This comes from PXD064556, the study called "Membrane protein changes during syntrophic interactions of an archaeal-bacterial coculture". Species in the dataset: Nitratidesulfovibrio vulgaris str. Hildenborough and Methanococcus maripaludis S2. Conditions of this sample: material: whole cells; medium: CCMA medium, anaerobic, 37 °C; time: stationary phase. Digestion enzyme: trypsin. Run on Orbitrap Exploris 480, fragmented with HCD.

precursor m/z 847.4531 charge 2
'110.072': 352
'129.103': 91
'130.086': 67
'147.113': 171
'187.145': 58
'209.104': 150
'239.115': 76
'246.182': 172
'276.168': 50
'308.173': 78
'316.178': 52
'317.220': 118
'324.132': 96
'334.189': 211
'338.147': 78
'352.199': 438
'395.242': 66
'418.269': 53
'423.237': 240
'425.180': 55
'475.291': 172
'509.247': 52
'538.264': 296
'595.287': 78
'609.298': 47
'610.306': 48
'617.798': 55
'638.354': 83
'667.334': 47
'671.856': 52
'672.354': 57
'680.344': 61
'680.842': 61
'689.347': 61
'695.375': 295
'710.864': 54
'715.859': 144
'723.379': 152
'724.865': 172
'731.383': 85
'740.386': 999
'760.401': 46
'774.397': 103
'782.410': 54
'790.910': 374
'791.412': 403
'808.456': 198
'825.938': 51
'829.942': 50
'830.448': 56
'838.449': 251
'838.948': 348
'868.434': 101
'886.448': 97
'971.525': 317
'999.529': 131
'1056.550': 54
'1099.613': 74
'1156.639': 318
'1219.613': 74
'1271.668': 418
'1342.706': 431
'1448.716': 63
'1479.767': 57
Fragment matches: 110.07 imm H, 129.10 y1-H2O, 130.09 y1-NH3, 147.11 y1, 187.15 a2, 209.10 int(HA), 239.12 int(TH), 246.18 y2, 317.22 y3, 324.13 int(HAD), 334.19 b3-H2O, 352.20 b3, 395.24 a4, 418.27 y4, 423.24 b4, 425.18 int(THAD), 475.29 y5, 538.26 b5, 595.29 b6, 610.31 b11 2+, 638.35 y6, 671.86 y13 2+, 672.35 y13 2+ isotope, 680.34 b13-H2O 2+, 680.84 b13-H2O 2+ isotope, 689.35 b13 2+, 695.38 y7, 715.86 b14-H2O 2+, 723.38 b7, 724.87 b14 2+, 731.38 y14-H2O 2+, 740.39 y14 2+, 774.40 b15 2+, 790.91 y15 2+, 791.41 y15 2+ isotope, 808.46 y8, 838.45 precursor-H2O 2+, 838.95 precursor-H2O 2+ isotope, 868.43 b8-H2O, 886.45 b8, 971.53 y9, 999.53 b9, 1056.55 b10, 1099.61 y10, 1156.64 y11, 1219.61 b11, 1271.67 y12, 1342.71 y13, 1448.72 b14, 1479.77 y14
Peptide call: ITHADGKYLGYGTAVK, probability 99%
Modifications: none
Elemental formula: C77H120N20O23
Precursor mass error: +4.8 ppm
Backbone bonds with an ion: 15 of 15
From protein: Selenium-binding protein (MMP1302, Q6LXP7)
Position in protein: 57-72
Organism: Methanococcus maripaludis
Neutral mass: 1692.892 Da